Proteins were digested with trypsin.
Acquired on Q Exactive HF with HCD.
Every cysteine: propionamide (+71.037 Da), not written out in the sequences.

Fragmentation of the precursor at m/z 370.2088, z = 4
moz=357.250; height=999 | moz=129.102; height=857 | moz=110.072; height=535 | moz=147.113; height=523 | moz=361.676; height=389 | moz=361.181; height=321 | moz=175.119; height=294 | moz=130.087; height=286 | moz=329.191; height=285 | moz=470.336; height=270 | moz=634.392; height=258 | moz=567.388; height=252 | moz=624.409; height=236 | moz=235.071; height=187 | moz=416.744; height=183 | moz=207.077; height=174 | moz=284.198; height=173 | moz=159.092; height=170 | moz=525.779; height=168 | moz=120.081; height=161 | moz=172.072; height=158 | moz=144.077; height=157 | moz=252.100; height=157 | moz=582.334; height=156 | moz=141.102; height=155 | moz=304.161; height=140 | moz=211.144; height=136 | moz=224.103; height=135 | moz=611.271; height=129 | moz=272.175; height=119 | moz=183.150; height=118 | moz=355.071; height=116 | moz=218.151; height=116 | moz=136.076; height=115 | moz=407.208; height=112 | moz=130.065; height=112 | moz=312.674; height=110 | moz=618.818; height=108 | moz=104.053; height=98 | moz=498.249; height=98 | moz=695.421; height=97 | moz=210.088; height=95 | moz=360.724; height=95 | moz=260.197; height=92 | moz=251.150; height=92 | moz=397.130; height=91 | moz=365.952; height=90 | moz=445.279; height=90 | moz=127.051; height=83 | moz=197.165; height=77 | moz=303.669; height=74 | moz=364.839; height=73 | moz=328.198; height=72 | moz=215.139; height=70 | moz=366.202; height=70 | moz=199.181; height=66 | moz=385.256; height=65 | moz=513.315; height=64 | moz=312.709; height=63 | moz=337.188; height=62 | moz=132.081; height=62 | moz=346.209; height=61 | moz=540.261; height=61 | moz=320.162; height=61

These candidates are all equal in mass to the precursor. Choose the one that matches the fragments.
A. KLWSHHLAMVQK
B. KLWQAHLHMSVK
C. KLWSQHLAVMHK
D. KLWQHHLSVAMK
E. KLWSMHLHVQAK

Answer: E (KLWSMHLHVQAK). Totals of matched b and y ions: 3 for A, 3 for B, 3 for C, 3 for D and 9 for E.

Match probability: 0.99
Marked peaks: 104.053 [M immonium], 110.072 [H immonium], 129.102 [y1-H2O], 130.087 [y1-NH3], 147.113 [y1], 159.092 [W immonium], 218.151 [y2], 328.198 [y3-H2O], 346.209 [y3], 365.952 [p-NH3++++], 366.202 [p-NH3++++ isotope], 416.744 [y7++], 445.279 [y4], 525.779 [y9++], 582.334 [y5], 618.818 [y10++], 695.421 [y6]